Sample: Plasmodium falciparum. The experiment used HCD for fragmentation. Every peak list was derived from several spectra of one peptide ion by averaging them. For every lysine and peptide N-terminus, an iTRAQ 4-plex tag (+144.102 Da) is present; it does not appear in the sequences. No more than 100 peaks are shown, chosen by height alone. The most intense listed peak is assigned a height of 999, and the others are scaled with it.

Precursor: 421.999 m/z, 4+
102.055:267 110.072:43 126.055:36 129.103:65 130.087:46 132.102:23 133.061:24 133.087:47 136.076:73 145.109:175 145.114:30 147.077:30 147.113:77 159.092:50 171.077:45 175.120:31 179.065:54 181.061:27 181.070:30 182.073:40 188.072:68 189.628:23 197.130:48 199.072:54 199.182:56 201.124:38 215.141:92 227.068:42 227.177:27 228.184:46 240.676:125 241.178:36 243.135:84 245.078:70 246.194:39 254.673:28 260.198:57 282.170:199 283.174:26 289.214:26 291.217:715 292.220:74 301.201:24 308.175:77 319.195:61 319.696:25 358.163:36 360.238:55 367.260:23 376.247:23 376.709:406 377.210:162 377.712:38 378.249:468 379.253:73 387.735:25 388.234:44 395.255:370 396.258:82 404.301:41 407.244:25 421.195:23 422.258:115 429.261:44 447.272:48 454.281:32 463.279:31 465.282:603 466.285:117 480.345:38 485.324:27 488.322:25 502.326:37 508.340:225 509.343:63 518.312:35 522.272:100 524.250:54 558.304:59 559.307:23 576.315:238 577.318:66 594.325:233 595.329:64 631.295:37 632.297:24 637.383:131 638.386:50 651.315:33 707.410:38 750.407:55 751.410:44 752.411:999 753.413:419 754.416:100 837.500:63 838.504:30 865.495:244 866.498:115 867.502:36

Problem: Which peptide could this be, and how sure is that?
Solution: HLIEDLIIESSK (0.99)

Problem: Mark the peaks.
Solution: 752.411: b5, 291.217: y1, 465.282: y3, 378.249: y2, 753.413: b5 13C, 376.709: b5++, 395.255: b2, 102.055: immonium E, 865.495: b6, 576.315: y4-H2O, 594.325: y4, 508.340: b3, 282.170: b1, 145.109: whole tag, 377.210: b5++ 13C, 637.383: b4, 466.285: y3 13C, 866.498: b6 13C, 754.416: b5 13C2, 215.141: internal IE-CO, 243.135: internal IE, 396.258: b2 13C, 292.220: y1 13C, 379.253: y2 13C, 245.078: internal ED, 577.318: y4-H2O 13C, 595.329: y4 13C, 509.343: b3 13C, 837.500: a6, 319.195: b4++, 199.182: internal LI-CO, 360.238: y2-H2O, 638.386: b4 13C, 447.272: y3-H2O, 110.072: immonium H, 227.068: internal ED-H2O, 707.410: y5, 480.345: a3, 377.712: b5++ 13C2, 867.502: b6 13C2, 358.163: internal IED, 838.504: a6 13C, 254.673: b3++, 227.177: internal LI, 283.174: b1 13C, 319.696: b4++ 13C, 367.260: a2, 189.628: y2++

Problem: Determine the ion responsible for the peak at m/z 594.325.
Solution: The ion y4 gives the peak at m/z 594.325; it corresponds to the last 4 residues (ESSK), charge 1+.

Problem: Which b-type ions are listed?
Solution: b1, b2, b3, b4, b5 and b6.

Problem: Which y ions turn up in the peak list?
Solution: y1, y2, y3, y4 and y5.